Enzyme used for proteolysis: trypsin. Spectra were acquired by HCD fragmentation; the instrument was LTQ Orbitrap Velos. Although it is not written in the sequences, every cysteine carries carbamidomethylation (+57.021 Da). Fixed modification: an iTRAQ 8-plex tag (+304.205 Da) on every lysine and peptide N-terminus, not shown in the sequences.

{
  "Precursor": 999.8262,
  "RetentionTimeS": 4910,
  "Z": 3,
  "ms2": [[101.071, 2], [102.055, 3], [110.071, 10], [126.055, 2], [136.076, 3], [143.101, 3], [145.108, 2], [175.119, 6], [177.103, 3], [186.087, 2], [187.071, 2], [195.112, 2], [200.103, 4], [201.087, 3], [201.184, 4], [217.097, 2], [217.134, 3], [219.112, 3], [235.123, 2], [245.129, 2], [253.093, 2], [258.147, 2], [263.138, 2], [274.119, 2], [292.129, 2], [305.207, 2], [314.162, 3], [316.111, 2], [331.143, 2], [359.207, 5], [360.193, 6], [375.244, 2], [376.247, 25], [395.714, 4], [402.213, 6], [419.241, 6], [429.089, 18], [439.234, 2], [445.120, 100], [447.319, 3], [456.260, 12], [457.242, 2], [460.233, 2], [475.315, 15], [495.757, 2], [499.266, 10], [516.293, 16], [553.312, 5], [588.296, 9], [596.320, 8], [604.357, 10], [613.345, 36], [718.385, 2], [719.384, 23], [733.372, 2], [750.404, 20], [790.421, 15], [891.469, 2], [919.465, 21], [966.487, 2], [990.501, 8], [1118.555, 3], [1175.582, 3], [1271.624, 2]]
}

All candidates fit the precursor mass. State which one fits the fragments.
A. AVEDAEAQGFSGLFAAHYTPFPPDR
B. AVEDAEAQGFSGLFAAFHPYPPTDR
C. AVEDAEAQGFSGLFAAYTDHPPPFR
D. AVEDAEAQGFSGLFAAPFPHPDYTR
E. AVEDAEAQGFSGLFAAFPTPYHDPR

Answer: C

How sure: high, 99%
Explained peaks: 101.071 (immonium Q), 102.055 (immonium E), 110.071 (immonium H), 136.076 (immonium Y), 175.119 (y1), 186.087 (internal QG), 187.071 (internal DA), 195.112 (internal PP), 200.103 (internal AQ), 201.087 (internal AE), 217.134 (internal PF-28), 219.112 (internal FA), 235.123 (internal HP), 245.129 (internal PF), 253.093 (internal DH), 258.147 (internal SGL), 274.119 (internal GFS-18), 292.129 (internal GFS), 305.207 (cleaved tag), 316.111 (internal EDA), 376.247 (b1), 402.213 (y3-17), 419.241 (y3), 439.234 (internal PPPF), 447.319 (a2), 475.315 (b2), 499.266 (y4-17), 516.293 (y4), 596.320 (y5-17), 604.357 (b3), 613.345 (y5), 719.384 (b4), 733.372 (y6-17), 750.404 (y6), 790.421 (b5), 891.469 (a6), 919.465 (b6), 966.487 (y8), 990.501 (b7), 1118.555 (b8), 1175.582 (b9), 1271.624 (y11)